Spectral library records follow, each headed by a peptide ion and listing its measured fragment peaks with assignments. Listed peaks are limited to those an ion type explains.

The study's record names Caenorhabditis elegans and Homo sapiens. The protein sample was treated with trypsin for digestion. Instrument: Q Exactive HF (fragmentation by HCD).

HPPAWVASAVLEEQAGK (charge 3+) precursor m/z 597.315
BEGIN PEAKS
129.1025 (47) [y(1)-H2O]
130.0861 (26) [y(1)-NH3]
141.0652 (16) [internal AS-H2O]
147.1128 (52) [y(1)]
159.0759 (33) [internal AS]
159.0915 (20) [Imm-W]
171.1127 (19) [internal VA]
185.1647 (65) [internal VL-CO]
186.1241 (18) [y(2)-H2O]
187.1078 (18) [y(2)-NH3]
204.1344 (48) [y(2)]
213.1595 (42) [internal VL]
215.1385 (23) [internal LE-CO]
235.1196 (38) [b(2)]
243.1346 (34) [internal LE]
258.1078 (21) [internal EQ]
275.1704 (57) [y(3)]
295.1471 (23) [b(5) 2+]
314.1616 (23) [b(3)-H2O]
344.6824 (23) [b(6) 2+]
386.2031 (30) [y(4)-NH3]
414.7107 (42) [b(8)-H2O 2+]
450.2282 (22) [b(9)-H2O 2+]
452.2280 (24) [internal PPAW]
514.2624 (22) [y(5)-H2O]
532.2728 (51) [y(5)]
551.2951 (24) [internal PPAWV]
571.2723 (24) [b(5)-H2O]
589.2878 (100) [b(5)]
643.2993 (21) [y(6)-H2O]
661.3130 (84) [y(6)]
688.3587 (66) [b(6)]
759.3892 (33) [b(7)]
774.4007 (98) [y(7)]
828.4177 (47) [b(8)-H2O]
873.4621 (45) [y(8)]
899.4490 (27) [b(9)-H2O]
917.4596 (56) [b(9)]
1016.5306 (26) [b(10)]
1031.5348 (23) [y(10)]
END PEAKS
ID confidence: 0.99

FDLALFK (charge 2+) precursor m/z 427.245
BEGIN PEAKS
84.0814 (9) [Imm-K-NH3]
86.0970 (46) [Imm-L/I]
120.0810 (100) [Imm-F]
129.1024 (11) [y(1)-H2O]
130.0865 (7) [y(1)-NH3]
147.1128 (15) [y(1)]
157.1342 (2) [internal LA-CO]
185.1284 (6) [internal LA]
201.1233 (7) [internal DL-CO]
229.1184 (4) [internal DL]
235.1078 (13) [a(2)]
263.1039 (7) [b(2)]
276.1702 (3) [y(2)-H2O]
294.1812 (21) [y(2)]
296.1971 (5) [y(5) 2+]
298.2108 (5) [internal LAL]
300.1559 (12) [internal DLA]
376.1887 (2) [b(3)]
407.2663 (6) [y(3)]
413.2408 (2) [internal DLAL]
478.3011 (7) [y(4)]
591.3867 (6) [y(5)]
706.4137 (5) [y(6)]
END PEAKS
ID confidence: 0.99

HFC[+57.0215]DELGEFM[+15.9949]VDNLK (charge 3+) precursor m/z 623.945
BEGIN PEAKS
129.1028 (31) [y(1)-H2O]
130.0859 (24) [y(1)-NH3]
147.1131 (30) [y(1)]
187.0721 (25) [internal GE]
230.0775 (10) [internal DN]
257.1394 (27) [a(2)]
260.1964 (17) [y(2)]
285.1350 (63) [b(2)]
295.1101 (16) [internal FM[+15.9949]]
329.1464 (18) [internal VDN]
374.2384 (27) [y(3)]
405.1088 (10) [internal C[+57.0215]DE]
409.7242 (16) [y(7)-CH4SO 2+]
441.7235 (10) [y(7) 2+]
489.2699 (44) [y(4)]
560.1899 (46) [b(4)]
588.3391 (58) [y(5)]
671.3683 (28) [y(6)-CH4SO]
689.2365 (100) [b(5)]
735.3755 (29) [y(6)]
774.3250 (14) [a(6)]
802.3162 (23) [b(6)]
818.4445 (21) [y(7)-CH4SO]
859.3439 (24) [b(7)]
882.4381 (17) [y(7)]
988.3832 (37) [b(8)]
1068.4928 (11) [y(9)]
END PEAKS
ID confidence: 0.99

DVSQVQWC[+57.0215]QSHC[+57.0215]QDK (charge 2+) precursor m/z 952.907
BEGIN PEAKS
147.1131 (20) [y(1)]
187.1077 (87) [a(2)]
198.0881 (14) [internal SQ-H2O]
215.1025 (100) [b(2)]
216.0977 (94) [internal SQ]
228.1346 (18) [internal QV]
262.1404 (21) [y(2)]
284.1224 (17) [b(3)-H2O]
302.1323 (13) [b(3)]
315.1659 (26) [internal VSQ]
390.1977 (12) [y(3)]
412.1818 (50) [b(4)-H2O]
430.1945 (45) [b(4)]
529.2641 (30) [b(5)]
550.2302 (38) [y(4)]
680.2634 (29) [y(10)-NH3 2+]
687.2900 (37) [y(5)]
738.3073 (11) [y(11) 2+]
774.3233 (36) [y(6)]
902.3730 (17) [y(7)]
944.3942 (10) [precursor-NH3 2+]
1062.4020 (53) [y(8)]
1231.4612 (13) [y(9)-NH3]
1248.4934 (69) [y(9)]
1359.5247 (57) [y(10)-NH3]
1376.5417 (37) [y(10)]
1475.6111 (26) [y(11)]
END PEAKS
ID confidence: 0.99